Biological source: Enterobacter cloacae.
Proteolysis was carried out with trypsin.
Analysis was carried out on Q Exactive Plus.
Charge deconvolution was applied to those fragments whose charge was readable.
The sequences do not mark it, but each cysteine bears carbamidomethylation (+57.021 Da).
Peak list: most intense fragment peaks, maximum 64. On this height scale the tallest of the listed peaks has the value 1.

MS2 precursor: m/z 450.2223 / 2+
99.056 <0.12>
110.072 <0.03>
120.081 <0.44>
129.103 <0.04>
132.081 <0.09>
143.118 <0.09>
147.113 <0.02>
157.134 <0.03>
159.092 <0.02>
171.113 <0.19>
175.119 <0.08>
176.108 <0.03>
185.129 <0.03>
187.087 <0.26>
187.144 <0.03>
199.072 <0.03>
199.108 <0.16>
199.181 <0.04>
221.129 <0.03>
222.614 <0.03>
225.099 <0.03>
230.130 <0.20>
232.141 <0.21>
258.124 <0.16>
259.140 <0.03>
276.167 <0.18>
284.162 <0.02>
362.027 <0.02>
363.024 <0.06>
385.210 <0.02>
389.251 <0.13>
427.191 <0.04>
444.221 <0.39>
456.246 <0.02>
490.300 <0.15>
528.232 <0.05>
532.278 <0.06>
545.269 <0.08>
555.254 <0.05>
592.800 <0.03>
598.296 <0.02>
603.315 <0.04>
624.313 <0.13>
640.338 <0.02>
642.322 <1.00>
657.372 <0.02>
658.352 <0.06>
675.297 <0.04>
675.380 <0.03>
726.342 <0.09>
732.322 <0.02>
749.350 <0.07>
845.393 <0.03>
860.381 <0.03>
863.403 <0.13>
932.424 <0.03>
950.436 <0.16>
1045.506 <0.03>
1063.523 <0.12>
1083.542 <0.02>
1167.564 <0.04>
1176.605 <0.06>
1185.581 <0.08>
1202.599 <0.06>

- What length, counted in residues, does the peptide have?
  Length: 8 residues.

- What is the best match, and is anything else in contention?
  - AWPTPDGR | secure

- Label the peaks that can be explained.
    159.092 Imm-W
  175.119 y1+
  222.614 y4++
  230.130 a2+
  232.141 y2+
  258.124 b2+
  427.191 y4-NH3+
  444.221 y4+
  545.269 y5+
  624.313 y6-H2O+
  642.322 y6+

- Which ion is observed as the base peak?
  At m/z 642.322: y6+, corresponding to the last 6 residues (PTPDGR), charge 1+.

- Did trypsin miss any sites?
  Missed sites: 0.

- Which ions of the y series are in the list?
  y1, y2, y4, y5 and y6.